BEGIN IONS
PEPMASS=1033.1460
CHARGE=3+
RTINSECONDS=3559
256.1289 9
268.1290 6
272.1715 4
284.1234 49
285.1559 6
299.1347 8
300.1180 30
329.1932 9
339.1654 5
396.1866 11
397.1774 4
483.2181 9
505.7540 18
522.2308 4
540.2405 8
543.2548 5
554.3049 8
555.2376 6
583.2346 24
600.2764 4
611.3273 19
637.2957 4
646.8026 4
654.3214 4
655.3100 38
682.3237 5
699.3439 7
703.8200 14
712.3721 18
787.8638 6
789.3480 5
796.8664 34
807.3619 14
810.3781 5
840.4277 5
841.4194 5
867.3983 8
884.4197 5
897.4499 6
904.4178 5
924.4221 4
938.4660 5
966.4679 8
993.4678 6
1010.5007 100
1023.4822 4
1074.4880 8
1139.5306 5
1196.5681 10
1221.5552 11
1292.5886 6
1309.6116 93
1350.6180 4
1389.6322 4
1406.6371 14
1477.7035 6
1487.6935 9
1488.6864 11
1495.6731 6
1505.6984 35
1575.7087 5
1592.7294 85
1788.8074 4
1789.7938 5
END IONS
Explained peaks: int(TGP) = 256.1289; b3 = 268.1290; y2 = 272.1715; int(PGE) = 284.1234; int(QGV) = 285.1559; int(P(ox)GQ) = 299.1347; int(GEP(ox)) = 300.1180; y3 = 329.1932; int(PP(ox)GA) = 339.1654; b5 = 396.1866; b6 = 483.2181; y10^2 = 505.7540; b7-18 = 522.2308; b7 = 540.2405; int(PP(ox)GFQ) = 543.2548; y5 = 554.3049; int(PGEP(ox)GE) = 583.2346; int(PP(ox)GFQG) = 600.2764; y6 = 611.3273; b8 = 637.2957; y13-17^2 = 646.8026; y13^2 = 655.3100; y7 = 712.3721; y16-18^2 = 787.8638; b10-18 = 789.3480; y16^2 = 796.8664; b10 = 807.3619; y8 = 840.4277; y9 = 897.4499; b11 = 904.4178; y10-17 = 993.4678; y10 = 1010.5007; b13 = 1074.4880; y11 = 1139.5306; y12 = 1196.5681; b14 = 1221.5552; y13-17 = 1292.5886; y13 = 1309.6116; b16 = 1406.6371; a17 = 1477.7035; b17-18 = 1487.6935; b17-17 = 1488.6864; y15 = 1495.6731; b17 = 1505.6984; y16-17 = 1575.7087; y16 = 1592.7294; b20 = 1788.8074
Proposed peptide: GPP(ox)GASGPP(ox)GPP(ox)GFQGVPGEP(ox)GEP(ox)GQTGPQGPR
Match confidence: favoured, 70%
Competing matches: nothing close
Neutral mass: 3096.416 Da

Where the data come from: Cleaved with trypsin. Note that fragmentation was by HCD.